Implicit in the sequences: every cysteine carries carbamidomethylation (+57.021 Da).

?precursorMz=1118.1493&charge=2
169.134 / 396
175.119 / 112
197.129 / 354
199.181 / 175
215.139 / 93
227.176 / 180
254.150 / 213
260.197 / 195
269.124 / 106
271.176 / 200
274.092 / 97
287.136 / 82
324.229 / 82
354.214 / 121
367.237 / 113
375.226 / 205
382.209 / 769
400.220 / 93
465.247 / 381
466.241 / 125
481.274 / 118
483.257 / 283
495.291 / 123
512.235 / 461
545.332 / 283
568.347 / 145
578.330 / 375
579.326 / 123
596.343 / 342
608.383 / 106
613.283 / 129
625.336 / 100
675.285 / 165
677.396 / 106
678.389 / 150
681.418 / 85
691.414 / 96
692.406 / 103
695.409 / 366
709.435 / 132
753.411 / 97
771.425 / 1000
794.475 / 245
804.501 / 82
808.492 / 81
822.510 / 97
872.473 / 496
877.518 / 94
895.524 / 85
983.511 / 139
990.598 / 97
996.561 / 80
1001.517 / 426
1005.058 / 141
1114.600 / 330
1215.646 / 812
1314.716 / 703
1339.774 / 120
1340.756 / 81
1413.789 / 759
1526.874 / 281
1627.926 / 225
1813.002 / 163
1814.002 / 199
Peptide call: LLPVGQTIVVTIETPEGIDIK
Reliability: 99%
Lower-ranked matches: none close
Mods: none
Chemical formula: C102H175N23O32
Calculated monoisotopic mass: 2234.2774 Da
Intensity explained: 74%
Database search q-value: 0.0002
Measured neutral mass: 2234.284 Da
Assignments:
169.134 → PV-CO internal
197.129 → PV internal
199.181 → a2
215.139 → TI internal
227.176 → b2
254.150 → PVG internal
260.197 → y2
269.124 → GQT-H2O internal
287.136 → GQT internal
324.229 → b3
367.237 → LPVG internal
375.226 → y3
382.209 → PVGQ internal
400.220 → GQTI internal
483.257 → PVGQT internal
512.235 → PEGID internal
545.332 → y5
596.343 → PVGQTI internal
608.383 → b6
691.414 → b7-H2O
692.406 → b7-NH3
709.435 → b7
753.411 → y7-H2O
771.425 → y7
804.501 → b8-H2O
822.510 → b8
872.473 → y8
983.511 → y9-H2O
996.561 → y19-NH3(2+)
1001.517 → y9
1005.058 → y19(2+)
1114.600 → y10
1215.646 → y11
1314.716 → y12
1413.789 → y13
1526.874 → y14
1627.926 → y15
1813.002 → y17
1814.002 → y17+i

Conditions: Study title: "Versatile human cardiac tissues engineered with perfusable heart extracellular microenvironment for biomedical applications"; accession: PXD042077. Organism: Sus scrofa domesticus. Sample details: material: decellularized heart extracellular matrix hydrogel. Digested with trypsin. The mass spectrometer used was Q Exactive HF, with HCD as the fragmentation method.